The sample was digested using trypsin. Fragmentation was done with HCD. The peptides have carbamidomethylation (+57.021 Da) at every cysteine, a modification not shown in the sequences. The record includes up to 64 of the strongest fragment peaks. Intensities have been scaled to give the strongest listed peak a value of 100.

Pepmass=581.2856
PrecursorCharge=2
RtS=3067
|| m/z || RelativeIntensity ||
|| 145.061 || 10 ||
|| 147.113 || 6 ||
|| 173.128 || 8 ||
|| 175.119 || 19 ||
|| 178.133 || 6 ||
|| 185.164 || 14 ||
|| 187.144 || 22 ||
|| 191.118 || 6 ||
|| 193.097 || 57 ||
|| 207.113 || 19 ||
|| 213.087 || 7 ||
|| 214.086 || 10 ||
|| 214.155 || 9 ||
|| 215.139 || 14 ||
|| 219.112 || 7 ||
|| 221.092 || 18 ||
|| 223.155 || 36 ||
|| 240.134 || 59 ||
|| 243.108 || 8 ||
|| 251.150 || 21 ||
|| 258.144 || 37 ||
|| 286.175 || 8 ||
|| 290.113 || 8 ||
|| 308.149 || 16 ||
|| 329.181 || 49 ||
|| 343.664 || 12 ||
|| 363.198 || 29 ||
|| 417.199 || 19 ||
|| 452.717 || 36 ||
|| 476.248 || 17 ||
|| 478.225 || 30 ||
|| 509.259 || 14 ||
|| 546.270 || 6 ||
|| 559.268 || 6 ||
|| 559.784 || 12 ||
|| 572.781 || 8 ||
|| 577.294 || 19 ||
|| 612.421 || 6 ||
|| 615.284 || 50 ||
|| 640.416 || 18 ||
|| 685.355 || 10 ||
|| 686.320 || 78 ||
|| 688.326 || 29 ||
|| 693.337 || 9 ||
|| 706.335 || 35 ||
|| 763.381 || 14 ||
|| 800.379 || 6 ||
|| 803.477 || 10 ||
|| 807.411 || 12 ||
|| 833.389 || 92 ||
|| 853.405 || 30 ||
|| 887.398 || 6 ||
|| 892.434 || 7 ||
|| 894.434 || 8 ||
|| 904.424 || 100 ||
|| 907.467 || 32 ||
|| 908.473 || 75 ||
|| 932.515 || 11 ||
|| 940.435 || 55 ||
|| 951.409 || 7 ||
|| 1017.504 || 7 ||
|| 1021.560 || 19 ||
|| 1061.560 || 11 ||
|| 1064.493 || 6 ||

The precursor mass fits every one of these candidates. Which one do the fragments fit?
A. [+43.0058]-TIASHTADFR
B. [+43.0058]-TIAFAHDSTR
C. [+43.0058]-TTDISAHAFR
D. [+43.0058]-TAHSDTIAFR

B = [+43.0058]-TIAFAHDSTR. Count the b and y ions that match: 10 for A, 17 for B, 4 for C and 4 for D.

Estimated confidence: 0.99
Peak identities:
| m/z | ion |
|---|---|
| 145.061 | b1 |
| 175.119 | y1 |
| 191.118 | AF-28 internal |
| 219.112 | AF internal |
| 240.134 | b2-18 |
| 258.144 | b2 |
| 308.149 | y5^2+ |
| 329.181 | b3 |
| 343.664 | y6^2+ |
| 363.198 | y3 |
| 417.199 | y7^2+ |
| 452.717 | y8^2+ |
| 476.248 | b4 |
| 478.225 | y4 |
| 509.259 | y9^2+ |
| 615.284 | y5 |
| 686.320 | y6 |
| 833.389 | y7 |
| 887.398 | y8-17 |
| 904.424 | y8 |
| 1017.504 | y9 |